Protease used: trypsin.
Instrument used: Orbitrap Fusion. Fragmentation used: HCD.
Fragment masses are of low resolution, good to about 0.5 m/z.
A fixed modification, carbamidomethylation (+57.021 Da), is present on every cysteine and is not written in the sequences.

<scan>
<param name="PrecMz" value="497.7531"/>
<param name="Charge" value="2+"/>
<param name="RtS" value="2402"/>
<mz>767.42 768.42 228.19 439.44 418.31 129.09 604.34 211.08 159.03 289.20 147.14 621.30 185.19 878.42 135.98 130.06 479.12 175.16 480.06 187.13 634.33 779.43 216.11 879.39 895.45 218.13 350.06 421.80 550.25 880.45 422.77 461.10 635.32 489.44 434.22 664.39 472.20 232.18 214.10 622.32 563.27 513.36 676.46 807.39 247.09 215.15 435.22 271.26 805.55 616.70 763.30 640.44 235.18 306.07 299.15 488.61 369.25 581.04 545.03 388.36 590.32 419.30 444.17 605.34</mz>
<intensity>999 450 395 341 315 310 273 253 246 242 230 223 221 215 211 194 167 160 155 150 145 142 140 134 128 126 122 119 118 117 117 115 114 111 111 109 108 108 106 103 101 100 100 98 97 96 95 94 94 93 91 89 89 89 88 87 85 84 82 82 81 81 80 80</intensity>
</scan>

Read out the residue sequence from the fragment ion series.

With m/z 497.7531 and charge 2+, the precursor has a neutral mass of 993.492 Da.

Here is the y series, read from the C-terminus and starting from water plus a proton (19.018):
y1 147.14: +128.12 = K/Q
y2 218.13: +70.99 = A
y3 289.20: +71.07 = A
y4 418.31: +129.11 = E
y5 604.34: +186.03 = W
y6 767.42: +163.08 = Y
y7 895.45: +128.03 = K/Q
The gap from the last y ion to the whole peptide (MH+) is 99.05, which corresponds to V

VQYWEAAK is the matched peptide, and its calculated mass is 993.492 Da. The ladders do not distinguish K from Q.

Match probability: 99%
Annotation: {"129.09": "y1-18", "135.98": "Y immonium", "147.14": "y1", "159.03": "W immonium", "211.08": "b2-17", "218.13": "y2", "228.19": "b2", "271.26": "y3-18", "289.20": "y3", "418.31": "y4", "419.30": "y4 isotope", "439.44": "y7-18^2+", "604.34": "y5", "605.34": "y5 isotope", "767.42": "y6", "768.42": "y6 isotope", "878.42": "y7-17", "879.39": "y7-17 isotope", "895.45": "y7"}